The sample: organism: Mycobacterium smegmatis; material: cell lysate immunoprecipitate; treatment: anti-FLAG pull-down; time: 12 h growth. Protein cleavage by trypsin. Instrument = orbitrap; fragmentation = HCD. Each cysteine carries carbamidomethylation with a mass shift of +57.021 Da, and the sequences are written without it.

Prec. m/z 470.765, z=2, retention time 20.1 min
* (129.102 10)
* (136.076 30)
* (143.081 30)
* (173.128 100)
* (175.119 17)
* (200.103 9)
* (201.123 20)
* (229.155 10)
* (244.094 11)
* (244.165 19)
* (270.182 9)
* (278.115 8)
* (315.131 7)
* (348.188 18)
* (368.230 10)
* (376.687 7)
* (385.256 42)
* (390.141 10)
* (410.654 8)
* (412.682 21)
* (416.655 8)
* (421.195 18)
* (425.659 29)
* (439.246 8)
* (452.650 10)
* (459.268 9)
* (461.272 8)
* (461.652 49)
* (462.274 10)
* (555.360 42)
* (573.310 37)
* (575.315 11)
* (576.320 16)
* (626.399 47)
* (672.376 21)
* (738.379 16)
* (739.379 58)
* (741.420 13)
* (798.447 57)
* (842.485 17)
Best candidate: AAGDAGIPIR
Estimated confidence: 99%
Mods: none; Elemental formula: C40H69N13O13; Monoisotopic mass: 939.5138 Da; Cleavages seen: 6 of 9; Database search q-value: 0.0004; Neutral mass: 939.515 Da; Residues the ladder does not order: G6-I7, P8-I9
Peak identities:
* (129.102 10) [n/a]
* (136.076 30) [n/a]
* (143.081 30) [b2]
* (173.128 100) [n/a]
* (175.119 17) [y1]
* (200.103 9) [b3]
* (201.123 20) [n/a]
* (229.155 10) [n/a]
* (244.094 11) [int(AGD)]
* (244.165 19) [n/a]
* (270.182 9) [n/a]
* (278.115 8) [n/a]
* (315.131 7) [b4]
* (348.188 18) [n/a]
* (368.230 10) [y3-17]
* (376.687 7) [n/a]
* (385.256 42) [y3]
* (390.141 10) [n/a]
* (410.654 8) [n/a]
* (412.682 21) [n/a]
* (416.655 8) [n/a]
* (421.195 18) [n/a]
* (425.659 29) [n/a]
* (439.246 8) [n/a]
* (452.650 10) [n/a]
* (459.268 9) [n/a]
* (461.272 8) [n/a]
* (461.652 49) [n/a]
* (462.274 10) [n/a]
* (555.360 42) [y5]
* (573.310 37) [n/a]
* (575.315 11) [n/a]
* (576.320 16) [n/a]
* (626.399 47) [y6]
* (672.376 21) [n/a]
* (738.379 16) [n/a]
* (739.379 58) [n/a]
* (741.420 13) [y7]
* (798.447 57) [y8]
* (842.485 17) [n/a]
Apparently also in the isolation window: SLYNLGGSK, charge 2, m/z 469.75; its peaks: b2 201.123, y4 348.188, y5 461.272, y6 575.315, y7 738.379